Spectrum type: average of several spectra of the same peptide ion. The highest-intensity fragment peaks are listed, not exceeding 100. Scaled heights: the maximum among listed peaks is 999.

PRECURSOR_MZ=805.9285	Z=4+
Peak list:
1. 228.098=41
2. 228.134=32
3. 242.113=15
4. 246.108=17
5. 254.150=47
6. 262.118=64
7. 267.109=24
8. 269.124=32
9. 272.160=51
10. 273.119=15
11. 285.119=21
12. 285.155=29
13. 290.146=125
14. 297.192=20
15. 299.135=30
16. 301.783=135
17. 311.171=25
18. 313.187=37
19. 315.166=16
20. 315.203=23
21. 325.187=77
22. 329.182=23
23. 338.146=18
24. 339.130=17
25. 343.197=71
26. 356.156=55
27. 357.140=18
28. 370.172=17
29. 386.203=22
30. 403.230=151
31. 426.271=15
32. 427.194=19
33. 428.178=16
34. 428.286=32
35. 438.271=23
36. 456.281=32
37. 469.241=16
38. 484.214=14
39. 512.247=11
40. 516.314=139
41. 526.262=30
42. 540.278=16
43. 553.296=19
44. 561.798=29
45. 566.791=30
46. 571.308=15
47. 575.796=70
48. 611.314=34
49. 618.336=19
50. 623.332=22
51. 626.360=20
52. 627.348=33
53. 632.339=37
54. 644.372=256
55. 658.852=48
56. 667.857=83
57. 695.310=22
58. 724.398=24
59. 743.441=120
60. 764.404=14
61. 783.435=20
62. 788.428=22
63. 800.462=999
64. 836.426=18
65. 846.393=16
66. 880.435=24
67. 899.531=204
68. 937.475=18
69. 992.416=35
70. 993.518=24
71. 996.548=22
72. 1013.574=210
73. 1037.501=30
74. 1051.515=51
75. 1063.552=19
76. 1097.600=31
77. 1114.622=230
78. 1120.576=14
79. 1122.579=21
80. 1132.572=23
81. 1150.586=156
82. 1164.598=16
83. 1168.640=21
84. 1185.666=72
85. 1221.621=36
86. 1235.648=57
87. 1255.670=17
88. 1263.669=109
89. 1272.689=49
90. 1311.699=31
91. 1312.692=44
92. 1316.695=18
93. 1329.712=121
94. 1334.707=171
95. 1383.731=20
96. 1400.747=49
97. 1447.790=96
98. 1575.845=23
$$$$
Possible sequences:
1. LGTAIDAGHTNVLALQSSAAGSATNVGVQILDR: firm, 99%
Intensity explained: 84% | Cleavages seen: 25 of 32 | Order taken from the database: L1-T3, A7-H9, S17-A19, D32-R33
Fragment assignments:
228.098	int. SSA-H2O
228.134	int. VQ
246.108	int. SSA
254.150	b3-H2O
272.160	b3
273.119	y2-NH3
285.155	int. GVQ
290.146	y2
311.171	int. LQS-H2O
313.187	int. ALQ
315.166	int. TNV
315.203	a4
325.187	b4-H2O
329.182	int. LQS
343.197	b4
386.203	y3-NH3
403.230	y3
426.271	int. LALQ
428.286	a5
438.271	b5-H2O
456.281	b5
469.241	b10^2+
516.314	y4
526.262	b11^2+
553.296	b6-H2O
566.791	b12-H2O^2+
571.308	b6
575.796	b12^2+
623.332	b13-H2O^2+
626.360	y5-H2O
627.348	y5-NH3
632.339	b13^2+
644.372	y5
658.852	b14-H2O^2+
667.857	b14^2+
724.398	b15^2+
743.441	y6
783.435	y7-NH3
788.428	b16^2+
800.462	y7
836.426	b9
899.531	y8
937.475	b10
996.548	y9-NH3
1013.574	y9
1051.515	b11
1097.600	y10-NH3
1114.622	y10
1122.579	a12
1132.572	b12-H2O
1150.586	b12
1168.640	y11-NH3
1185.666	y11
1255.670	y12-NH3
1263.669	b13
1272.689	y12
1311.699	y13-H2O
1312.692	y13-NH3
1316.695	b14-H2O
1329.712	y13
1334.707	b14
1383.731	y14-NH3
1400.747	y14
1447.790	b15
1575.845	b16

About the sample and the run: Source organism: Escherichia coli. For these spectra the fragmentation method was HCD.